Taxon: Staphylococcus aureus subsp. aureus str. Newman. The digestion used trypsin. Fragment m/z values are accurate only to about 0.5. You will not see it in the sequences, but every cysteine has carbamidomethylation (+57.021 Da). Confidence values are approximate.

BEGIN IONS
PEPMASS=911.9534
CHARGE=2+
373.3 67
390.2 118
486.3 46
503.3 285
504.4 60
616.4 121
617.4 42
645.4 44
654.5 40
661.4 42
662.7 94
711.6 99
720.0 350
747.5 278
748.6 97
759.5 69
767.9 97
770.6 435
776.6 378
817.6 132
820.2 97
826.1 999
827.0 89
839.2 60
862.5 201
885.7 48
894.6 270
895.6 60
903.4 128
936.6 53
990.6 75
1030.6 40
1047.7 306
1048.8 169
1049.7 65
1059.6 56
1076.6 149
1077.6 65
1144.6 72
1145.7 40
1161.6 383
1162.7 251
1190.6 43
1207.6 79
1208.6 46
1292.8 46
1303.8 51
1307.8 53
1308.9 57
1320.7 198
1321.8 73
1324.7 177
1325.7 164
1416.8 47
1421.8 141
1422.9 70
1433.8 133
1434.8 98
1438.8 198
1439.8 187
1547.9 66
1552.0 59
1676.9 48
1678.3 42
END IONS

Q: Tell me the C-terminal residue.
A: It is lysine (K).

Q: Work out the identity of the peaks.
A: 390.2 y3 +NEK; 503.3 y4 +L; 616.4 y5 +I; 747.5 y6 +M; 862.5 y7 +D; 990.6 y8 +K; 1047.7 y9 +G; 1161.6 y10 +N; 1324.7 y11 +Y; 1438.8 y12 +N; 720.0 y12++; 1552.0 y13 +I; 776.6 y13++; 826.1 y14++ +V; 1076.6 b10; 1207.6 b11 +M; 1320.7 b12 +I; 1433.8 b13 +L; 1547.9 b14 +N; 1676.9 b15 +E; 373.3 y3-NH3; 486.3 y4-NH3; 1030.6 y9-NH3; 1144.6 y10-NH3; 1307.8 y11-NH3; 645.4 b6-NH3; 1059.6 b10-NH3; 1190.6 b11-NH3; 1303.8 b12-NH3; 1416.8 b13-NH3; 504.4 y4 iso1; 617.4 y5 iso1; 748.6 y6 iso1; 1048.8 y9 iso1; 1077.6 b10 iso1; 1145.7 y10-NH3 iso1; 1162.7 y10 iso1; 1208.6 b11 iso1; 1321.8 b12 iso1; 1325.7 y11 iso1; 1434.8 b13 iso1; 1439.8 y12 iso1

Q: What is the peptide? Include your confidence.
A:
#1 GDVINYNGKDMILNEK (99%)

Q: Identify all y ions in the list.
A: y3, y4, y5, y6, y7, y8, y9, y10, y11, y12, y13 and y14.

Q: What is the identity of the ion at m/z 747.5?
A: That peak, m/z 747.5, is y6: the last 6 residues (MILNEK), charge 1+.

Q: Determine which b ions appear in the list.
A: b10, b11, b12, b13, b14 and b15.

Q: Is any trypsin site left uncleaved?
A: Uncut after K9; total 1.